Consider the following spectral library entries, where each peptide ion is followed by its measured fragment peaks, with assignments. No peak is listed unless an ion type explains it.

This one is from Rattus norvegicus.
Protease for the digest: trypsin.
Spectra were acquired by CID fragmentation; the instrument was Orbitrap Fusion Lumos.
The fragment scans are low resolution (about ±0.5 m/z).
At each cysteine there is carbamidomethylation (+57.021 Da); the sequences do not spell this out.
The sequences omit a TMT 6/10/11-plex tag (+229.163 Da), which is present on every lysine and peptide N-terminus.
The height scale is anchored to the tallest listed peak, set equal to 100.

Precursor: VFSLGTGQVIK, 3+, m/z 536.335
(376.27 m/z, 24) y1+
(377.23 m/z, 3) y1+ isotope
(476.24 m/z, 3) b2+
(489.35 m/z, 60) y2+
(490.39 m/z, 9) y2+ isotope
(501.41 m/z, 12) b8-H2O++
(510.47 m/z, 13) b8++
(550.98 m/z, 11) b9-H2O++
(559.95 m/z, 100) b9++
(588.43 m/z, 8) y3+
(616.28 m/z, 23) b10++
(676.44 m/z, 2) b4+
(834.47 m/z, 4) b6+
(891.48 m/z, 2) b7+
(1019.53 m/z, 4) b8+
Probability correct: 0.99

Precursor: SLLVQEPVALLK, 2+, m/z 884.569
(376.34 m/z, 23) y1+
(543.38 m/z, 29) b3+
(642.40 m/z, 22) b4+
(753.47 m/z, 33) b5-NH3+
(770.55 m/z, 26) b5+
(869.58 m/z, 89) y6+
(875.75 m/z, 38) precursor-H2O++
(899.50 m/z, 100) b6+
(998.45 m/z, 37) y7+
(1126.72 m/z, 53) y8+
(1127.66 m/z, 24) y8+ isotope
(1225.79 m/z, 23) y9+
Probability correct: 0.99

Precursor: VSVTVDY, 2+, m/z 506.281
(182.11 m/z, 29) y1+
(279.14 m/z, 18) y2-H2O+
(297.11 m/z, 58) y2+
(396.21 m/z, 8) y3+
(515.25 m/z, 15) b3+
(616.35 m/z, 21) b4+
(715.42 m/z, 99) b5+
(830.44 m/z, 100) b6+
(831.35 m/z, 5) b6+ isotope
Probability correct: 0.99

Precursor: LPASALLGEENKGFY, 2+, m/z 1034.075
(343.25 m/z, 26) b1+
(598.36 m/z, 9) b4+
(669.43 m/z, 14) b5+
(743.54 m/z, 11) y4+
(782.56 m/z, 29) b6+
(841.59 m/z, 28) b12++
(854.07 m/z, 9) y14-H2O++
(857.47 m/z, 23) y5+
(862.94 m/z, 18) y14++
(870.08 m/z, 16) b13++
(895.66 m/z, 39) b7+
(943.58 m/z, 52) b14++
(952.64 m/z, 22) b8+
(968.51 m/z, 9) y6-H2O+
(986.59 m/z, 24) y6+
(1025.20 m/z, 27) precursor-H2O++
(1081.68 m/z, 18) b9+
(1115.61 m/z, 15) y7+
(1172.63 m/z, 85) y8+
(1173.63 m/z, 9) y8+ isotope
(1210.76 m/z, 17) b10+
(1285.67 m/z, 34) y9+
(1324.67 m/z, 7) b11+
(1398.83 m/z, 19) y10+
(1469.82 m/z, 15) y11+
(1556.91 m/z, 12) y12+
(1725.00 m/z, 100) y14+
(1726.02 m/z, 15) y14+ isotope
Probability correct: 0.99